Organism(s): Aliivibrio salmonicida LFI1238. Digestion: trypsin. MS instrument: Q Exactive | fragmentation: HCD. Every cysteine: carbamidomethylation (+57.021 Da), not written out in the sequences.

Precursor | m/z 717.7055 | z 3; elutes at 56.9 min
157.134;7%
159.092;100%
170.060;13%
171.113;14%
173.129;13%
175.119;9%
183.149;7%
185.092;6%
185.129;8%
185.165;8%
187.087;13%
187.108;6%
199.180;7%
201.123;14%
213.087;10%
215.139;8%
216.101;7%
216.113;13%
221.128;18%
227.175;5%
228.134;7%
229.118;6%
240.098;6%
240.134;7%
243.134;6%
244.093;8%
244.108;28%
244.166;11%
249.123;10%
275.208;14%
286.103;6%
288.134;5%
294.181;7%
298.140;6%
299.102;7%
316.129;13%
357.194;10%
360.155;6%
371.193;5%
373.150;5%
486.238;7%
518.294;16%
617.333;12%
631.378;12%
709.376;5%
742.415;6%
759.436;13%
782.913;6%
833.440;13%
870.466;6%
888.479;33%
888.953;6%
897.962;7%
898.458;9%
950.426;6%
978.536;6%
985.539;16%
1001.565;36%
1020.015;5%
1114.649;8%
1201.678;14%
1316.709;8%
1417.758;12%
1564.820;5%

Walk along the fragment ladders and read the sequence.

The precursor at m/z 717.7055 with charge 3+ has a neutral mass of 2150.095 Da.

Reading from the C-terminal end, the y series starts at water plus a proton (19.018):
y2 275.208: +256.190 = a gap consistent with K + K
y4 518.294: +243.086 = a gap that fits D + Q, or E + N, or G + W (order open)
y5 631.378: +113.084 = L/I
y6 759.436: +128.058 = Q
y7 888.479: +129.043 = E
y8 1001.565: +113.086 = L/I
y9 1114.649: +113.084 = L/I
y10 1201.678: +87.029 = S
y11 1316.709: +115.031 = D
y12 1417.758: +101.049 = T
y13 1564.820: +147.062 = F
Last y ion to whole peptide (MH+): 586.28 = an unassigned stretch

In the b series, reading runs from the N-terminus and begins at a proton (1.007):
b2 171.113: +170.106 = a gap that fits A + V, or G + L/I (order open)
b3 357.194: +186.081 = W
b4 486.238: +129.044 = E
b 950.426: +464.188 = an unassigned stretch

Across the two ladders, b 486.238 to the complement of y 1564.820: 101.05 = T

Together the steps give [170.106 Da]WETFTDSLLEQL[243.086 Da][256.190 Da], with each open stretch written as its mass. Mass does not tell L from I, so L stands for either.

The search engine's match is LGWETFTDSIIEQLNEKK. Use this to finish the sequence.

LG weighs 170.106, for the gap of 170.106.
NE weighs 243.086, for the gap of 243.086.
KK weighs 256.190, for the gap of 256.190.
Whole peptide: calculated 2150.090 Da, measured 2150.095.

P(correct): 99%
Fragment ions: 159.092 [Imm-W] | 171.113 [b2] | 173.129 [int SI-CO] | 199.180 [int II-CO] | 201.123 [int SI] | 215.139 [int IE-CO] | 216.113 [int GW-CO] | 221.128 [int TF-CO] | 227.175 [int II] | 228.134 [int LN] | 243.134 [int IE] | 244.093 [int NE] | 244.108 [int GW] | 249.123 [int TF] | 275.208 [y2] | 288.134 [int WE-CO] | 316.129 [int WE] | 357.194 [b3] | 371.193 [int IEQ] | 373.150 [int GWE] | 486.238 [b4] | 518.294 [y4] | 631.378 [y5] | 709.376 [y12^2+] | 742.415 [y6-NH3] | 759.436 [y6] | 782.913 [y13^2+] | 833.440 [y14^2+] | 870.466 [y7-H2O] | 888.479 [y7] | 888.953 [y15-H2O^2+] | 897.962 [y15^2+] | 898.458 [y15^2+ isotope] | 950.426 [b8] | 1001.565 [y8] | 1114.649 [y9] | 1201.678 [y10] | 1316.709 [y11] | 1417.758 [y12] | 1564.820 [y13]